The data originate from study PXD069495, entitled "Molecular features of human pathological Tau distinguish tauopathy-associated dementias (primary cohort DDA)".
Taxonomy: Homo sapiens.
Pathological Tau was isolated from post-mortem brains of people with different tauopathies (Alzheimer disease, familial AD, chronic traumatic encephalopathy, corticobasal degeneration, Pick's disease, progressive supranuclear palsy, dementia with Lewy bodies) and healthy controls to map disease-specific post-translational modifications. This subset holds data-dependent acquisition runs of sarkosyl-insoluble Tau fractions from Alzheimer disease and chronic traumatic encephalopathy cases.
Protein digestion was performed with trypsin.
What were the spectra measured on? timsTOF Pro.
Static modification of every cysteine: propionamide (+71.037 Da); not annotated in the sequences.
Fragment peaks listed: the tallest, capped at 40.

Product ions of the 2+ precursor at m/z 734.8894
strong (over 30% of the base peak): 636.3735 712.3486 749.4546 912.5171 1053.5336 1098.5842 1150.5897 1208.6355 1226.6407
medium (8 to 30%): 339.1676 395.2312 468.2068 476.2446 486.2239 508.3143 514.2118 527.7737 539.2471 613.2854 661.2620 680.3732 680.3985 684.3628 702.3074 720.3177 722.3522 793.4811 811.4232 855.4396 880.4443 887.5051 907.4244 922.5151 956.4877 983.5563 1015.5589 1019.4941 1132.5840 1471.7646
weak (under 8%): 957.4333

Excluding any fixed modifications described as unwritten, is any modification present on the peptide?
Nope.

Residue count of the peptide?
12 residues in total.

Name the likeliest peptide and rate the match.
* EIQDAYLQLFTK (almost certain)

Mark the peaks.
y3 at 395.2312; b4-H2O at 468.2068; b4 at 486.2239; y4 at 508.3143; b5-H2O at 539.2471; y5 at 636.3735; b6-H2O at 702.3074; b6 at 720.3177; y6 at 749.4546; y7 at 912.5171; y8 at 983.5563; y9 at 1098.5842; y10-H2O at 1208.6355; y10 at 1226.6407

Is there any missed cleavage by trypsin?
The peptide contains none.

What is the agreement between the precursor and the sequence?
The theoretical m/z is 734.8877, which gives an error of +2.2 ppm.

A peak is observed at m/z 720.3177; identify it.
m/z 720.3177, ion b6, the first 6 residues (EIQDAY), charge 1+.

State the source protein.
Phosphatidylinositol 3,4,5-trisphosphate-dependent Rac exchanger 1 protein (PREX1, Q8TCU6), residues 1074 to 1085.